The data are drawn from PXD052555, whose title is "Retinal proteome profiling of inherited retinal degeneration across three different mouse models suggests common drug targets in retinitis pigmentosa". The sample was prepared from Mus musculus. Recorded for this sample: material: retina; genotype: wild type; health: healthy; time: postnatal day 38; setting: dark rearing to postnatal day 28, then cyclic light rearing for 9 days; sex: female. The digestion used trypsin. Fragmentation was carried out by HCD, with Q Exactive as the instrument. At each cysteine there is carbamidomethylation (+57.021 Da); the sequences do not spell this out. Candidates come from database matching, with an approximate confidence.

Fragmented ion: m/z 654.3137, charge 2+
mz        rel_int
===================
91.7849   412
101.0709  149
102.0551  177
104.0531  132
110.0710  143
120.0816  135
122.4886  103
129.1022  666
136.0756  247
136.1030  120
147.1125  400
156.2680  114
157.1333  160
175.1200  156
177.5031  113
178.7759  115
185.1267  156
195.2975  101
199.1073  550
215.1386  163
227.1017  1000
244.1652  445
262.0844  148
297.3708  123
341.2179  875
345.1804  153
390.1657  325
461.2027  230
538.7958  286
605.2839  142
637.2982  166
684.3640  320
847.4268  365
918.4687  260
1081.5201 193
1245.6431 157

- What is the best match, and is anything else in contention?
    PEYAYGAAGSPPK (0.90)

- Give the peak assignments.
  - 147.1125: y1
- 244.1652: y2
- 341.2179: y3
- 684.3640: y8
- 847.4268: y9
- 918.4687: y10
- 1081.5201: y11
- 227.1017: b2
- 390.1657: b3
- 461.2027: b4
- 129.1022: y1-H2O
- 199.1073: a2
- 102.0551: E immonium
- 136.0756: Y immonium

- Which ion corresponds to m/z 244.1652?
  Peak at m/z 244.1652, assigned y2: the last 2 residues (PK), charge 1+.

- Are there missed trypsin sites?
  Zero missed sites.

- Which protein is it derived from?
  Peptidyl-prolyl cis-trans isomerase FKBP4 (Fkbp4, P30416), residues 109 to 121.

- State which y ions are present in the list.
  y1, y2, y3, y8, y9, y10 and y11.